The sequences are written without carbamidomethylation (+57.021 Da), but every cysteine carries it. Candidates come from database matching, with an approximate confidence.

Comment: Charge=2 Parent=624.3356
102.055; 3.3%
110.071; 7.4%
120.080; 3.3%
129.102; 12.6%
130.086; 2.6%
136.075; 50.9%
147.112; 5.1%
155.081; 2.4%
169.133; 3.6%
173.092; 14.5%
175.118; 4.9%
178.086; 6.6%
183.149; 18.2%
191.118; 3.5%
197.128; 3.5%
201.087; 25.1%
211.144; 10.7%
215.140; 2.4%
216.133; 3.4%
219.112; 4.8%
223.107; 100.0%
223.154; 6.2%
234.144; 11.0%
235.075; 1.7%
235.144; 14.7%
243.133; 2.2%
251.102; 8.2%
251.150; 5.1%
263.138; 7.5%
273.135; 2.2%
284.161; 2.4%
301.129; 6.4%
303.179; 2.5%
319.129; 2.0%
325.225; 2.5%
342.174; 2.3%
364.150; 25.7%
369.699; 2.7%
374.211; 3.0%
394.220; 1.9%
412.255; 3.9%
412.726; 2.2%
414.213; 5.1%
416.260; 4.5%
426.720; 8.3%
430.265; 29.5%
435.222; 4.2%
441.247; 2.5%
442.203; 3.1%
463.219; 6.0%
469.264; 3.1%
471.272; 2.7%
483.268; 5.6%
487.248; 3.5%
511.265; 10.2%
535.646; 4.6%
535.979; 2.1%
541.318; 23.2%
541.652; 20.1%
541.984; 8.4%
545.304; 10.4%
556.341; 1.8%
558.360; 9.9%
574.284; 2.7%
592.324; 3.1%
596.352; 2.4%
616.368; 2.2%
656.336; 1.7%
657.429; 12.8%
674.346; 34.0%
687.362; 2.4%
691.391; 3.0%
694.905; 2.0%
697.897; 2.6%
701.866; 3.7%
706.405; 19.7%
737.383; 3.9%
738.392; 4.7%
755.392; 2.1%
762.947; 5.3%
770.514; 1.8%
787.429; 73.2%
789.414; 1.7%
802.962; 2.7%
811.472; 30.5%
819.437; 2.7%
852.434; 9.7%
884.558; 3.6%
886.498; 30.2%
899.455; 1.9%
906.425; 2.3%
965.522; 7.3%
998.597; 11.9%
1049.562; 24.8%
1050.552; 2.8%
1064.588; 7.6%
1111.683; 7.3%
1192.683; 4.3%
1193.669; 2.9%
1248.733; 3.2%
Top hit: AFLQTLSPENK
Probability correct: 0.90
PTMs: none
Formula: C56H90N14O18
Precursor mass error: +0.7 ppm
Intensity explained: 5%
Source protein: DUF5053 domain-containing protein (DWX27_22930, A0AAQ0LJ06)
Position in protein: 32-42
Protein's organism: Bacteroides intestinalis
Stretches of unproven order: A1-F2, L3-T5, P8-N10
Labelled peaks:
- 129.102: y1-H2O
- 147.112: y1
- 219.112: b2
- 487.248: y4
- 191.118: a2
- 120.080: F immonium
- 102.055: E immonium
- 574.284: y5
- 130.086: y1-NH3
- 687.362: y6
- 899.455: y8-NH3
Probable co-eluting peptide: AEYVIEEIQR (2+, m/z 625.32): y1 175.118, b2 201.087, y2 303.179, b3 364.150, y3 416.260, b4 463.219, y4 545.304, y5 674.346, y6 787.429, y7 886.498, y8 1049.562

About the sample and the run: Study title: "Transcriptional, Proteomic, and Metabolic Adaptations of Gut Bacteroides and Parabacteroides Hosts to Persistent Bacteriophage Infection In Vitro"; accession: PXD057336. Protein cleavage by trypsin. These are HCD spectra acquired on Orbitrap Exploris 480.